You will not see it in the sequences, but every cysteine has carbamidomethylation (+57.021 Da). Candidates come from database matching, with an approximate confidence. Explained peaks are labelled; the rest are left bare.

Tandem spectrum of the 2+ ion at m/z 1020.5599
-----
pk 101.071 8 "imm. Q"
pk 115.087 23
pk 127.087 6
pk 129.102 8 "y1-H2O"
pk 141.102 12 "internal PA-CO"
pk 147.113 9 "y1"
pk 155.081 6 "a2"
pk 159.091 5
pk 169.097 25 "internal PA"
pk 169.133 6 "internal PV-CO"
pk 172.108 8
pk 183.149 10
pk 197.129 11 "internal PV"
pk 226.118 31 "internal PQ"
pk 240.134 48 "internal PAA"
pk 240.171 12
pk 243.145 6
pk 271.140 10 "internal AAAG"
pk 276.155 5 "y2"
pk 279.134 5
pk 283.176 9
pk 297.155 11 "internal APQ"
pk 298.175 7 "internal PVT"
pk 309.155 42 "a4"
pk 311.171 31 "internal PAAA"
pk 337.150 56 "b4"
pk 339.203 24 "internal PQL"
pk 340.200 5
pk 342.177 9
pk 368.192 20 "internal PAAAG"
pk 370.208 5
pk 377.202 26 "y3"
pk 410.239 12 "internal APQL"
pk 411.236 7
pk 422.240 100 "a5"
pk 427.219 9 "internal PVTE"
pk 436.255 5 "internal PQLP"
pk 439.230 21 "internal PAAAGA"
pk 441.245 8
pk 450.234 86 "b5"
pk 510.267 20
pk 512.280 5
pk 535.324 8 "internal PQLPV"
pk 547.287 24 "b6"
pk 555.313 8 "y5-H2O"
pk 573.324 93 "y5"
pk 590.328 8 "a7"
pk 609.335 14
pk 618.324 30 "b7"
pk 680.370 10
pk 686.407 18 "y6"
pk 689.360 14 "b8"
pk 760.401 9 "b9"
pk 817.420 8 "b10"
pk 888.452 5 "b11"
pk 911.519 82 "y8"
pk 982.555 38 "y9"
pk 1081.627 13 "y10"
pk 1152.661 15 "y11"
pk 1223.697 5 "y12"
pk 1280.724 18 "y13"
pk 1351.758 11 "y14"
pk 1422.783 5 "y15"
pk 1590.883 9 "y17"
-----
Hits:
* [-17.0265]-QAGPLPAAAGAAVAPQLPVTEK: 99%
Share of listed intensity explained: 86% | Bonds covered: 16 of 21 | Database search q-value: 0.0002 | Source protein: NAD(P)H-quinone oxidoreductase subunit K (ndhK, Q31P08) | Residues: 208-229

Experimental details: Origin (species): Synechococcus elongatus PCC 7942 = FACHB-805. enzyme=trypsin. Run on Q Exactive.